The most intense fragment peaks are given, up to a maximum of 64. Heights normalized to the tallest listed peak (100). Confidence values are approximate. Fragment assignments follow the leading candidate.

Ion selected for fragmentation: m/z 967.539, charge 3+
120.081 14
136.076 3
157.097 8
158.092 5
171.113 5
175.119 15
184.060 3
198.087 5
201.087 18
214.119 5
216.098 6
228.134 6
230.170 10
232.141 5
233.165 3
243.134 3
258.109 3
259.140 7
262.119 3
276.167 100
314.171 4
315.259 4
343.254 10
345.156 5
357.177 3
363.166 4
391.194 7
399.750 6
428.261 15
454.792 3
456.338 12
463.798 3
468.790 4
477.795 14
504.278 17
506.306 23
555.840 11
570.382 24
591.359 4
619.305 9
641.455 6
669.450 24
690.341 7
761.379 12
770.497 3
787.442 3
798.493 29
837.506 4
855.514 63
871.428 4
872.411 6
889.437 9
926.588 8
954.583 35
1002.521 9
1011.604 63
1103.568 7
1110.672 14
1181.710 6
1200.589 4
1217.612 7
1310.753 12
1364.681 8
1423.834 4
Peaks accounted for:
175.119  y(1)
276.167  y(2)
391.194  y(3)
504.278  y(4)
619.305  y(5)
690.341  y(6)
761.379  y(7)
889.437  y(8)
1002.521  y(9)
1103.568  y(10)
1217.612  y(11)
1364.681  y(12)
343.254  b(1)
456.338  b(2)
570.382  b(3)
669.450  b(4)
798.493  b(5)
855.514  b(6)
954.583  b(7)
1011.604  b(8)
1110.672  b(9)
1181.710  b(10)
1310.753  b(11)
1423.834  b(12)
158.092  y(1)-17
259.140  y(2)-17
871.428  y(8)-18
872.411  y(8)-17
1200.589  y(11)-17
837.506  b(6)-18
315.259  a(1)
641.455  a(4)
770.497  a(5)
926.588  a(7)
157.097  GV internal
171.113  VA internal
198.087  NT-18 internal
201.087  AE internal
214.119  NV internal
216.098  NT internal
228.134  IN internal
243.134  EL internal
258.109  AAD internal
262.119  FN internal
314.171  AEL internal
345.156  FNT-18 internal
357.177  GVAE internal
363.166  FNT internal
120.081  imm. F
230.170  tag ion
What it could be:
1) [TMT6plex]-LINVEGVGVAELLFNTIQAADIDTR (confident)
Modified residues: a TMT 6/10/11-plex tag on the N-terminus | Calculated monoisotopic mass: 2899.5858 Da | Matched intensity: 87% | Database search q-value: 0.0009 | Observed mass: 2899.595 Da | Residues the ladder does not order: none

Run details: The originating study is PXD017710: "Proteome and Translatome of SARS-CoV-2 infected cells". The specimen is from Homo sapiens. The sample: run type: fraction series; material: cells; fraction: 6. Enzyme used for proteolysis: trypsin. Acquisition: HCD on Q Exactive HF.